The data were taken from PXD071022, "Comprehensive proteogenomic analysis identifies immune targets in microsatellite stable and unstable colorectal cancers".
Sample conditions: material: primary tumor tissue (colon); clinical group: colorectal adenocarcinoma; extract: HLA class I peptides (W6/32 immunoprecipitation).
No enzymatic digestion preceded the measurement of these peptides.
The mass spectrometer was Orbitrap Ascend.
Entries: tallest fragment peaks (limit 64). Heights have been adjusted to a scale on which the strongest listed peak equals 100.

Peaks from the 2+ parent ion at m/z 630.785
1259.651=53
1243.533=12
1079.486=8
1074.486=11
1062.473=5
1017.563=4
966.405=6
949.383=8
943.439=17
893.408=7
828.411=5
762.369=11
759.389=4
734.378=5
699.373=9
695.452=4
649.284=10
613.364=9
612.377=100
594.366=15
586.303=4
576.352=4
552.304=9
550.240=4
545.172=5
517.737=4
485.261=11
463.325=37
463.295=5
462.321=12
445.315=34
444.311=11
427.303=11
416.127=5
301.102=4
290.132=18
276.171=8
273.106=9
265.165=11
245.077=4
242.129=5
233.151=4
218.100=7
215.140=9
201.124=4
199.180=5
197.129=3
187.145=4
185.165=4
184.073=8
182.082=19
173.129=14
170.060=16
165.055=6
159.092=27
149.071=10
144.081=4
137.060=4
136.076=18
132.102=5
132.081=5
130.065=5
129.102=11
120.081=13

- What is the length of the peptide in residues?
  9 residues in total.

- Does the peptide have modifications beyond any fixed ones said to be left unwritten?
  No.

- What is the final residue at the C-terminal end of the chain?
  It is tyrosine (Y).

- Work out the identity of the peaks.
  120.081 [immonium F], 136.076 [immonium Y], 159.092 [immonium W], 182.082 [y1], 290.132 [a2], 552.304 [y4], 699.373 [y5], 828.411 [y6], 943.439 [y7], 949.383 [b7-NH3], 966.405 [b7], 1074.486 [y8], 1079.486 [b8]

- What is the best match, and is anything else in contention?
  WMDEFKELY, probability 99%

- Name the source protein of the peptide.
  Polypeptide N-acetylgalactosaminyltransferase 12 (GALNT12, Q8IXK2), residues 387 to 395.

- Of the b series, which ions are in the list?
  b7 and b8.

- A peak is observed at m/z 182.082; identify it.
  m/z: 182.082 | Ion: y1 | Description: the last residue (Y), charge 1+